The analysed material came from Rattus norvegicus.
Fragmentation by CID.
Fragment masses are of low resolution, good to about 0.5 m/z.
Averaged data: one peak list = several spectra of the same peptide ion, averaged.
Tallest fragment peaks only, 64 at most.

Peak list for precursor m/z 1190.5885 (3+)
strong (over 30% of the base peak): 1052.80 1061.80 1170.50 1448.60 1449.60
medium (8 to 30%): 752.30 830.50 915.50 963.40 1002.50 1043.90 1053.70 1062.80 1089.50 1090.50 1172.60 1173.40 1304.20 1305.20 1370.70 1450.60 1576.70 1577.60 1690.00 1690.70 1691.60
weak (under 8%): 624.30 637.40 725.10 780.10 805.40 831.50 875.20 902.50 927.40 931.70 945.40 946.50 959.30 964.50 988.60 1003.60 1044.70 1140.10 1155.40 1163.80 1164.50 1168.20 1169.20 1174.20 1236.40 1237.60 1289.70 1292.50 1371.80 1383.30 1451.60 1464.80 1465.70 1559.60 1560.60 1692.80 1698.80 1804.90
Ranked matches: {"EKGTLLYGTPTMFVDILNQPDFSSYDFTTIR": "99%"}
Molecular formula: C163H245N37O51S
From protein: Medium-chain acyl-CoA ligase ACSF2, mitochondrial (Acsf2, Q499N5)
Species: Rattus norvegicus
Order not fixed by the main ion series: E1-L6, G8-T9, P10-M12, F13-I16, P20-D21, F27-R31
Fragment assignments:
1448.60 y12+
1449.60 y12+ isotope
1061.80 b19++
1089.50 y9+
1690.70 y14+
1691.60 y14+ isotope
1304.20 y22++
963.40 b9+
1002.50 y8+
1577.60 y13+ isotope
1576.70 y13+
752.30 y6+
915.50 y7+
1090.50 y9+ isotope
624.30 b6-H2O+
1383.30 y24++
1464.80 y25++
1236.40 y10+
805.40 b7+
1292.50 b12+
637.40 y5+
1559.60 y13-NH3+
964.50 b9+ isotope
1003.60 y8+ isotope
946.50 b9-NH3+
945.40 b9-H2O+
1560.60 y13-NH3+ isotope
1237.60 y10+ isotope
902.50 y15++
988.60 b18-H2O++